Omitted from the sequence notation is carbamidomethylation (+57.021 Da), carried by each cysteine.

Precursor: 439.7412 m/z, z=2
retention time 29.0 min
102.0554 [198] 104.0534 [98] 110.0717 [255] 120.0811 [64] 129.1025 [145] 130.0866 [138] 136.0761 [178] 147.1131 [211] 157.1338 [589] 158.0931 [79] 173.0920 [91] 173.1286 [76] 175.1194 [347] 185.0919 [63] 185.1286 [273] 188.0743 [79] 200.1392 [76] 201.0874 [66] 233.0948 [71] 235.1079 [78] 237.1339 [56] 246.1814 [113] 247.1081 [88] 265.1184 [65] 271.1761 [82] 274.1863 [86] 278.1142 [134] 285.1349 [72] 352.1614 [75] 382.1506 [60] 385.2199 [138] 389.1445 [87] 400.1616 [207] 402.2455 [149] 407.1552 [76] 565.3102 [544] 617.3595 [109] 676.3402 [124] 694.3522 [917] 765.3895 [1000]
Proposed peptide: LAEYNLR (confident, 99%)
Mods: none | Precursor error: +2.4 ppm | Matched intensity: 69% | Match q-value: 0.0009 | Protein match: DNA-directed RNA polymerase subunit alpha (rpoA, S6A255) | Measured neutral mass: 877.468 Da | Order not fixed by the main ion series: N5-L6
Marked peaks:
* 175.1194 = y1
* 402.2455 = y3
* 565.3102 = y4
* 694.3522 = y5
* 765.3895 = y6
* 185.1286 = b2
* 158.0931 = y1-NH3
* 271.1761 = y2-NH3
* 385.2199 = y3-NH3
* 676.3402 = y5-H2O
* 157.1338 = a2
* 173.0920 = int AE-CO
* 201.0874 = int AE
* 278.1142 = int YN
* 389.1445 = int EYN-H2O
* 407.1552 = int EYN
* 102.0554 = immonium E
* 136.0761 = immonium Y

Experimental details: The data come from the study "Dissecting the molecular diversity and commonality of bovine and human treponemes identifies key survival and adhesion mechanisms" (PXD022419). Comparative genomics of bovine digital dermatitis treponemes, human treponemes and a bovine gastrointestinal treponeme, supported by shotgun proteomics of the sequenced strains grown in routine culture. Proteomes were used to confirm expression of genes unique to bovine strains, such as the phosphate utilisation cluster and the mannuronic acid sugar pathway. The sample: organism: Treponema pedis; material: cell pellet. Peptides were generated by digestion with trypsin. The mass spectrometer used for acquisition was Q Exactive.